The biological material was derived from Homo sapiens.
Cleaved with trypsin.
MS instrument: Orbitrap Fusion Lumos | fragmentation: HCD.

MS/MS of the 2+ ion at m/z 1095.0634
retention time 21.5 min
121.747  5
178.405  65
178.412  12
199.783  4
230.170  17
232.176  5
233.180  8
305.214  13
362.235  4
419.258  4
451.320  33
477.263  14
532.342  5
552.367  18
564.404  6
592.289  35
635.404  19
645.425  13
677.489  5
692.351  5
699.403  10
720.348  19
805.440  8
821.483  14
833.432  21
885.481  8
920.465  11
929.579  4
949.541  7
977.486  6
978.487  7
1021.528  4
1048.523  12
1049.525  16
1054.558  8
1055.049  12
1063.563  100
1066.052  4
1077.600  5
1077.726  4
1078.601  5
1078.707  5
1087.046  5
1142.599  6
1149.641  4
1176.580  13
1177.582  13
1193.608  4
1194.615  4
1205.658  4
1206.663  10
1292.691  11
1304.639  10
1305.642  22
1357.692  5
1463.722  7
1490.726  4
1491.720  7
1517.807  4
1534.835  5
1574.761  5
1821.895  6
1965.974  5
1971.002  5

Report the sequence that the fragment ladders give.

Given a precursor m/z of 1095.0634 and a charge of 2+, the neutral mass equals 2188.112 Da.

y series from the C-terminal end, starting value H2O + H+ (19.018):
y1 451.320: +432.302 = K(+304.21)
y2 552.367: +101.047 = T
y3 699.403: +147.036 = M(+15.99)
y4 885.481: +186.078 = W
Gap from the last y ion to MH+: 1303.64 = residues left unassigned

b ions: N-terminus first, starting mass one proton (1.007):
b1 362.235: +361.228 = G with the terminal +304.21
b2 477.263: +115.028 = D
b3 592.289: +115.026 = D
b4 720.348: +128.059 = Q
b5 833.432: +113.084 = L/I
b6 920.465: +87.033 = S
b7 977.486: +57.021 = G
b8 1048.523: +71.037 = A
b9 1176.580: +128.057 = Q
b10 1304.639: +128.059 = Q
b11 1490.726: +186.087 = W
From the end of the b ladder to the whole peptide (MH+, less water): 680.38 = residues left unassigned

(+304.21)-GDDQLSGAQQWM(+15.99)TK(+304.21) is the matched peptide, and its calculated mass is 2188.108 Da. The mass differences alone cannot distinguish L from I.

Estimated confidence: near certain
Labelled peaks:
y1	451.320
y2	552.367
y3	699.403
y4	885.481
b1	362.235
b2	477.263
b3	592.289
b4	720.348
b5	833.432
b6	920.465
b7	977.486
b8	1048.523
b9	1176.580
b10	1304.639
b11	1490.726
y3-CH4SO	635.404
y4-CH4SO	821.483
y5-CH4SO	949.541
y6-CH4SO	1077.600
y7-H2O	1194.615
y8-CH4SO	1205.658
y9-CH4SO	1292.691
a4	692.351
a5	805.440
tag ion	305.214
b7+i	978.487
y6-CH4SO+i	1078.601
b9+i	1177.582